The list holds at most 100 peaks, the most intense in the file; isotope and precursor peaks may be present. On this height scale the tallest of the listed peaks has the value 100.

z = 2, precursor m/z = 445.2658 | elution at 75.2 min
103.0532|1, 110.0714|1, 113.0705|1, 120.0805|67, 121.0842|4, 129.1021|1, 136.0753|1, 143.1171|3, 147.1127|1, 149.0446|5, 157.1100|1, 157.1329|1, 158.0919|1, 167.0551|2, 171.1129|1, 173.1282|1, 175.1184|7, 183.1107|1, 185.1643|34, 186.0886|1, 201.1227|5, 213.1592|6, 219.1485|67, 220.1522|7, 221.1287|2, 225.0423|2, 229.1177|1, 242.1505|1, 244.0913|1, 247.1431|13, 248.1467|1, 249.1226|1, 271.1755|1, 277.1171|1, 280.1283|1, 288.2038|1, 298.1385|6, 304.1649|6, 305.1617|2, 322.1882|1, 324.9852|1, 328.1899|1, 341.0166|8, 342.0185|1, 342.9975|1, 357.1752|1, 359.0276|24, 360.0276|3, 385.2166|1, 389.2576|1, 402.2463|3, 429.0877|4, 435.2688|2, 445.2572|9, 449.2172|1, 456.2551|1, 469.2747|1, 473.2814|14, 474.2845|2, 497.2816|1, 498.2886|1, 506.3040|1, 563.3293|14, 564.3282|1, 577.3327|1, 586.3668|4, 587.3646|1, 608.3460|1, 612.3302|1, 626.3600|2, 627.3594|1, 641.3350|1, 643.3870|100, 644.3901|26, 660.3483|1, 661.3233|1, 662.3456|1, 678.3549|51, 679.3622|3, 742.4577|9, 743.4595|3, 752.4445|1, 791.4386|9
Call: FVGIANLR, 99%
Mods: none; Bonds covered: 7 of 7; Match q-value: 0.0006; Order not shown by the fragments: none
Interpreted peaks: 175.1184: y1; 288.2038: y2; 402.2463: y3; 473.2814: y4; 586.3668: y5; 643.3870: y6; 742.4577: y7; 247.1431: b2; 304.1649: b3; 157.1100: y1-H2O; 158.0919: y1-NH3; 271.1755: y2-NH3; 385.2166: y3-NH3; 456.2551: y4-NH3; 626.3600: y6-NH3; 219.1485: a2; 143.1171: int. GI-CO; 171.1129: int. GI; 186.0886: int. AN; 242.1505: int. GIA; 120.0805: imm. F; 121.0842: imm. F isotope; 220.1522: a2 isotope; 248.1467: b2 isotope; 474.2845: y4 isotope; 587.3646: y5 isotope; 627.3594: y6-NH3 isotope; 644.3901: y6 isotope; 743.4595: y7 isotope
Apparently also in the isolation window: VIDGALFR (2+), giving 213.1592: b2; 322.1882: y2; 435.2688: y3; 506.3040: y4; 563.3293: y5; 678.3549: y6; 791.4386: y7

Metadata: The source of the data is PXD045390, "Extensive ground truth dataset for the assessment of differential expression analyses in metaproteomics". The protease here was trypsin. Acquired on Orbitrap Exploris 480 with HCD.